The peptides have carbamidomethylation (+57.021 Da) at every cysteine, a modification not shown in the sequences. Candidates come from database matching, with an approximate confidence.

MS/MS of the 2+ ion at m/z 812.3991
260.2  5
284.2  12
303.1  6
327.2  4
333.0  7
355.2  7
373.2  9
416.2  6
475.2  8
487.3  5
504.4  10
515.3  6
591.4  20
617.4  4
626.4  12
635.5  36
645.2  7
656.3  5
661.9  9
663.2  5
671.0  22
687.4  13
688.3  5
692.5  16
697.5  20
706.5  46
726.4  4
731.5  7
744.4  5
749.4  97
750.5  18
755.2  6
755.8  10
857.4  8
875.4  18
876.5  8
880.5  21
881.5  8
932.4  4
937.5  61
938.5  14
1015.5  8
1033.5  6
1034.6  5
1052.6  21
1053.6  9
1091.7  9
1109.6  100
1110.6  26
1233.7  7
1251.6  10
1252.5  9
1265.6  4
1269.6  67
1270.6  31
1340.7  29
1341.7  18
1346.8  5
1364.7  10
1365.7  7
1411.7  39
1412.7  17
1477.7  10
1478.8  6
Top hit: IVAACGN(deam)GMGTSMIIK
Estimated confidence: high
Modified residues: deamidation on N7; Molecular formula: C67H118N18O22S3; Monoisotopic mass: 1622.7830 Da; Intensity explained: 90%; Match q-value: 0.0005; Protein match: Pentitol phosphotransferase enzyme II, B component (sgaB, Q600R7); Organism: Mesomycoplasma hyopneumoniae; Order not shown by the fragments: none
Peak assignments: 1109.6 = y11, 749.4 = y7, 1269.6 = y12, 937.5 = y9, 706.5 = y14^2, 1411.7 = y14, 635.5 = y12^2, 1270.6 = y12+i, 1340.7 = y13, 1110.6 = y11+i, 671.0 = y13^2, 1052.6 = y10, 880.5 = y8, 591.4 = y5, 697.5 = y14-H2O^2, 750.5 = y7+i, 875.4 = b9, 1341.7 = y13+i, 1412.7 = y14+i, 692.5 = y6, 938.5 = y9+i, 687.4 = b7, 284.2 = b3, 1477.7 = b15, 1251.6 = b13, 504.4 = y4, 755.8 = y15^2, 1364.7 = b14, 373.2 = y3, 1053.6 = y10+i, 661.9 = y13-H2O^2, 1015.5 = b11-H2O, 881.5 = y8+i, 857.4 = b9-H2O, 876.5 = b9+i, 1365.7 = b14+i, 731.5 = y7-H2O, 355.2 = b4, 1478.8 = b15+i, 1033.5 = b11, 515.3 = b5, 260.2 = y2, 744.4 = b8, 688.3 = b7+i, 726.4 = b8-H2O, 932.4 = b10, 327.2 = a4

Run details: Species in the dataset: Mesomycoplasma hyopneumoniae 232 and Mycoplasma feriruminatoris. Sample details: strain: 232; material: cells; medium: Hayflick medium without glucose with 0.5% sodium pyruvate; time: 48 h growth. Proteolysis: trypsin. These are CID spectra acquired on LTQ Orbitrap Velos. The fragment scans are low resolution (about ±0.5 m/z).